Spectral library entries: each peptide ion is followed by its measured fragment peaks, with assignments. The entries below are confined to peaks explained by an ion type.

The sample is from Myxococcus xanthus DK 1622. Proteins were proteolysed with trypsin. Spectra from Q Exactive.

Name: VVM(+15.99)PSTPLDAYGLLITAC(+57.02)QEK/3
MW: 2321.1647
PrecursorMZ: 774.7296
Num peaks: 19
171.1134 14 internal-GL
171.1494 18 a2
199.1440 28 b2
199.1813 24 internal-LL-CO
215.1391 16 internal-IT
227.1758 16 internal-LL
282.1822 12 b3-CH4SO
326.1717 19 internal-PLD
346.1798 40 b3
564.2465 33 y4
611.3034 13 internal-PSTPLD
613.2999 11 b6-H2O
635.2825 44 y5
736.3299 98 y6
849.4117 100 y7
962.4995 45 y8
1027.5105 26 b10
1132.6036 29 y10
1247.6003 27 b12
Match confidence: 0.99

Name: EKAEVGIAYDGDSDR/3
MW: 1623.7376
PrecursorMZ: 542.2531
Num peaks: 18
136.0758 100 imm Y
143.1175 12 internal-GI-CO
171.1126 8 internal-GI
175.1193 36 y1
207.1128 19 internal-AY-CO
235.1078 4 internal-AY
240.1343 9 b2-H2O
258.1445 4 b2
279.0977 8 internal-YD
377.1782 25 y3
549.2256 48 y5
596.3036 10 b6-H2O
614.3114 9 b6
664.2526 47 y6
709.3874 4 b7-H2O
727.3961 6 b7
827.3164 29 y7
898.3551 15 y8
Match confidence: 0.99

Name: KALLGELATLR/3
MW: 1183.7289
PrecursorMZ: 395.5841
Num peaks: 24
84.0450 10 imm E-H2O
84.0815 25 imm K-NH3
86.0971 100 imm L/I
102.0553 15 imm E
157.1339 4 internal-AL-CO
158.0928 3 y1-NH3
175.1190 28 y1
185.1284 4 internal-AL
187.0713 6 internal-GE
271.1762 4 y2-NH3
288.2024 10 y2
295.2131 3 b3-H2O
313.2227 8 b3
389.2509 31 y3
413.2379 3 internal-LLGE
426.3087 6 b4
442.2761 8 y4-H2O
460.2879 49 y4
483.3280 7 b5
555.3589 3 y5-H2O
573.3700 10 y5
584.3758 3 a6
612.3706 25 b6
725.4579 5 b7
Match confidence: 0.99

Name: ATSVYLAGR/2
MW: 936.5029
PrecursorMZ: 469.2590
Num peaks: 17
72.0816 100 imm V
74.0607 11 imm T
86.0971 59 imm L/I
136.0756 19 imm Y
145.0971 37 a2
155.0815 15 b2-H2O
159.1127 27 internal-SV-CO
173.0919 27 b2
175.1190 32 y1
187.1083 9 internal-SV
232.1397 10 y2
242.1131 30 b3-H2O
303.1775 21 y3
416.2622 27 y4
579.3251 74 y5
678.3919 17 y6
765.4248 42 y7
Match confidence: 0.99

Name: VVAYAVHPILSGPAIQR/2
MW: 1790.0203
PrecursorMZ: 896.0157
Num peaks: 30
136.0757 3 imm Y
171.1492 6 a2
175.1191 6 y1
199.1442 10 b2
235.1079 3 internal-AY
237.1348 5 internal-VH
270.1813 14 b3
306.1448 6 internal-AYA
308.1717 3 internal-AVH
334.1771 5 internal-VAY
433.2472 6 b4
471.2349 3 internal-YAVH
476.2871 7 a5
504.2817 29 b5
526.3152 3 y10²⁺
584.3502 3 y5
585.8408 11 y11-H2O²⁺
594.8464 12 y11²⁺
603.3506 11 b6
712.4126 10 a7
728.4062 8 y7
740.4084 18 b7
761.4342 3 y14²⁺
796.9507 5 y15²⁺
841.4868 8 y8
954.5687 6 y9
1051.6254 100 y10
1188.6854 34 y11
1287.7456 9 y12
1358.7866 6 y13
Match confidence: 0.99

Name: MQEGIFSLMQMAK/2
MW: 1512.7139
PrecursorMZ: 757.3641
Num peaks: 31
120.0811 13 imm F
129.1025 11 y1-H2O
130.0864 6 y1-NH3
147.1129 12 y1
187.0714 5 internal-EG
218.1502 12 y2
232.1118 8 a2
243.0798 36 b2-NH3
258.1088 15 internal-QE
260.1064 100 b2
300.1536 10 internal-EGI
315.1298 12 internal-QEG
349.1908 20 y3
372.1219 5 b3-NH3
373.1902 5 internal-LMQ
389.1484 19 b3
429.1444 10 b4-NH3
446.1703 18 b4
459.2386 6 y4-H2O
460.2231 14 y4-NH3
477.2494 20 y4
608.2899 26 y5
682.8392 9 y12-H2O²⁺
721.3760 14 y6
808.4049 37 y7
955.4742 73 y8
1068.5564 9 y9
1125.5808 34 y10
1236.6104 7 y11-H2O
1254.6232 45 y11
1365.6595 7 y12-NH3
Match confidence: 0.99